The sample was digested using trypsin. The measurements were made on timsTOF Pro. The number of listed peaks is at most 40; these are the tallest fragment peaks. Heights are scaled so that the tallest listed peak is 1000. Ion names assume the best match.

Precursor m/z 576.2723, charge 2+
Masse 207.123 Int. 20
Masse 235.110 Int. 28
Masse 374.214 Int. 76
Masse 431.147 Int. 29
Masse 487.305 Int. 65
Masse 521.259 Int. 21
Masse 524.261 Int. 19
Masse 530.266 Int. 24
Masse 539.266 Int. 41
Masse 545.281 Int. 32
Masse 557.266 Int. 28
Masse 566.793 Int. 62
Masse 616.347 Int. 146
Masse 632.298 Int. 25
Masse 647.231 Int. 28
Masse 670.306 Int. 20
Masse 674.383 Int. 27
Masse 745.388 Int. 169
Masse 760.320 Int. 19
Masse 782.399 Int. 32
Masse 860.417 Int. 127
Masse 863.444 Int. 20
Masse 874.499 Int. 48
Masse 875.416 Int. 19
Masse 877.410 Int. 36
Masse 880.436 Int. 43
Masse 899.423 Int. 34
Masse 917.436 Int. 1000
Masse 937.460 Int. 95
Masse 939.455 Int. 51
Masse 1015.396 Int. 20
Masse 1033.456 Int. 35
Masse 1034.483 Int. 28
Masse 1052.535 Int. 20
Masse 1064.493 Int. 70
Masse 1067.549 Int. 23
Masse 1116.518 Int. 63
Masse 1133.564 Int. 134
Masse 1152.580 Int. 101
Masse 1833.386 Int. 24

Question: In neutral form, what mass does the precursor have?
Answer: 1150.530 Da, from (m/z − 1.00728) × 2.

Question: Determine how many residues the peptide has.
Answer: 10 residues long.

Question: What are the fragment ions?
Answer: 917.436 -> y8, 745.388 -> y6, 616.347 -> y5, 860.417 -> y7, 374.214 -> y3, 1064.493 -> y9, 487.305 -> y4, 899.423 -> y8-H2O, 431.147 -> GDEE internal, 235.110 -> b2, 647.231 -> b6-H2O, 760.320 -> b7-H2O

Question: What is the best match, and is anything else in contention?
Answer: SFGDEELAQR (high)

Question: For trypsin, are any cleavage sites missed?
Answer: No.

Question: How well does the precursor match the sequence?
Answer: Expected m/z 576.2700; deviation +4.0 ppm.

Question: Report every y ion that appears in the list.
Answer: y3, y4, y5, y6, y7, y8 and y9.

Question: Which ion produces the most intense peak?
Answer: At m/z 917.436: y8, corresponding to the last 8 residues (GDEELAQR), charge 1+.